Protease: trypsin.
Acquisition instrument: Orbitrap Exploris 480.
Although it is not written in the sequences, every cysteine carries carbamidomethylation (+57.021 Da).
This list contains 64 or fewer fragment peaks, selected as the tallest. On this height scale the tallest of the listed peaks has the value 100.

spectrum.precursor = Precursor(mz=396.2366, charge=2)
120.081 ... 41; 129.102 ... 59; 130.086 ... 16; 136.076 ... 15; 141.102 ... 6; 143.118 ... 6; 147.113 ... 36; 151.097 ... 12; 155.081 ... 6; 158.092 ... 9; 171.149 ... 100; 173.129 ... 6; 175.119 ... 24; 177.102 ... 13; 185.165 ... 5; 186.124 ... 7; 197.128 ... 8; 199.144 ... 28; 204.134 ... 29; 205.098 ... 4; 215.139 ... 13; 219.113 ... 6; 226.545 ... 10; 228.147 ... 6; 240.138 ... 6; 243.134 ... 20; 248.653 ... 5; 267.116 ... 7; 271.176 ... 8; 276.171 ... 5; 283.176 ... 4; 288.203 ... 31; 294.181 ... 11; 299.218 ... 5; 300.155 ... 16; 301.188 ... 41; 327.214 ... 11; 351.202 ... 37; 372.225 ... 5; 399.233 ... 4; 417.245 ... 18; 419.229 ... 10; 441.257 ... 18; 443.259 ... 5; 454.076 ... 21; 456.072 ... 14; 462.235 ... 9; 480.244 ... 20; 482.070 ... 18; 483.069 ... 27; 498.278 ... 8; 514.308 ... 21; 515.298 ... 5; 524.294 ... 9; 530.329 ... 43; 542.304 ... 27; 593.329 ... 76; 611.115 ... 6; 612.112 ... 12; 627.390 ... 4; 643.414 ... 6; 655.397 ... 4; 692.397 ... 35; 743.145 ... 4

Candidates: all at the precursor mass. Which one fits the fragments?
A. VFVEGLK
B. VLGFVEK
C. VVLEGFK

VVLEGFK, choice C.

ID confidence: confident
Labelled peaks: 147.11 y1, 294.18 y2, 351.20 y3, 480.24 y4, 593.33 y5, 692.40 y6, 199.14 b2, 129.10 y1-H2O, 130.09 y1-NH3, 276.17 y2-H2O, 462.24 y4-H2O, 171.15 a2, 300.16 int LEG, 120.08 immonium F